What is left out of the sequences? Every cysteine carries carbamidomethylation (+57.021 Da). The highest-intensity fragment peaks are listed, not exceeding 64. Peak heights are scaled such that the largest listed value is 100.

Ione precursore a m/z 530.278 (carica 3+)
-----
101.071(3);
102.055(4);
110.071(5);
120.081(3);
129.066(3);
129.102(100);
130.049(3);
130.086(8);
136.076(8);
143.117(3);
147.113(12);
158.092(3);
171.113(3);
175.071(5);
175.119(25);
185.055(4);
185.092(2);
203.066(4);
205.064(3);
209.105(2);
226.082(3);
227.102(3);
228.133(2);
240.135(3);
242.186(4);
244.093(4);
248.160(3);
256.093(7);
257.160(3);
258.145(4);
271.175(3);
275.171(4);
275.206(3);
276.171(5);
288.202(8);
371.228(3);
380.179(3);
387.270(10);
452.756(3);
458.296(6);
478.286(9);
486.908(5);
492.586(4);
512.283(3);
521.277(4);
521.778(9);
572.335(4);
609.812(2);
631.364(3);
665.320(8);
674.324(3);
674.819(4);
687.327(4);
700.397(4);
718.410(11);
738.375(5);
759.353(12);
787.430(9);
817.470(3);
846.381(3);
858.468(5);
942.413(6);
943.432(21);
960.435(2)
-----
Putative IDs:
* LKEFKPSPEEEQK [99%]
Chemical formula: C71H113N17O24 | Share of listed intensity explained: 48% | Backbone bonds with an ion: 8 of 12 | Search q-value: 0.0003 | Measured neutral mass: 1587.812 Da
Identified fragments: 101.071 -> Q immonium, 102.055 -> E immonium, 120.081 -> F immonium, 129.102 -> y1-H2O, 130.086 -> y1-NH3, 147.113 -> y1, 242.186 -> b2, 257.160 -> y2-H2O, 258.145 -> y2-NH3, 275.171 -> y2, 371.228 -> b3, 380.179 -> y6++, 492.586 -> y12+++, 665.320 -> y11-H2O++, 674.324 -> y11++, 738.375 -> y12++, 759.353 -> y6, 846.381 -> y7, 943.432 -> y8

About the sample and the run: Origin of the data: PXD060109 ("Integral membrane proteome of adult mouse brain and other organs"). The biological source of the sample is Mus musculus. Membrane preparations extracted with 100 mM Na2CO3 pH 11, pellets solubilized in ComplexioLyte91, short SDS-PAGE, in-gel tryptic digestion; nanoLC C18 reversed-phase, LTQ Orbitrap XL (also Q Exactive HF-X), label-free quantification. Sample details: genotype: wild type; material: spleen; extract: integral membrane fraction (carbonate-extracted); time: adult. The peptides result from digestion with trypsin.